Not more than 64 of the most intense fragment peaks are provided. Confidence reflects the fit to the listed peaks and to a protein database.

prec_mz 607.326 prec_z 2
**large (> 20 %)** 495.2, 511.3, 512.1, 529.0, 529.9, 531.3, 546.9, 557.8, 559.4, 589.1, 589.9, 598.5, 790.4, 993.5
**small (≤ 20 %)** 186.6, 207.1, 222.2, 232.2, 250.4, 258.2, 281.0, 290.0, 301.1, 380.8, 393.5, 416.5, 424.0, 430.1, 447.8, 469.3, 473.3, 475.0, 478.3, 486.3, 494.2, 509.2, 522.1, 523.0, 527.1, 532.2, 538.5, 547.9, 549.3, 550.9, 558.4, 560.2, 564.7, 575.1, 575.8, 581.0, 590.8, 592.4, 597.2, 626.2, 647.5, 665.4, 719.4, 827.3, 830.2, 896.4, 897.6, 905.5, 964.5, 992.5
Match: SK[+6.0201]SDASTPPSPK[+6.0201] (very strong, 99%)
Calculated mass: 1212.6389 Da; Cleavages seen: 6 of 11; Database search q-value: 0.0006; Protein match: Calnexin (Canx, P35564); Protein positions: 47-58; Species: Mus musculus; Measured neutral mass: 1212.637 Da; Residues whose order the peaks leave open: S1-K2, S6-T7, P8-S10, P11-K12
Assignments:
- y5, 531.3
- y7 +ST, 719.4
- y8 +A, 790.4
- y9 +D, 905.5
- y10 +S, 992.5
- b2 +SK[+6.0201], 222.2
- b5 +SDA, 495.2
- b10, 964.5
- y2-18, 232.2
- precursor-18^2, 598.5
- y5 isotope, 532.2

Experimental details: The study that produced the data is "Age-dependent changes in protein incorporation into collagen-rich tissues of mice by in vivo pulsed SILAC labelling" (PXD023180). Material from Mus musculus was analysed. Conditions of this sample: treatment: pulsed SILAC heavy lysine diet. The digest was prepared with trypsin. Fragmented by CID. Fragment masses are of low resolution, good to about 0.5 m/z.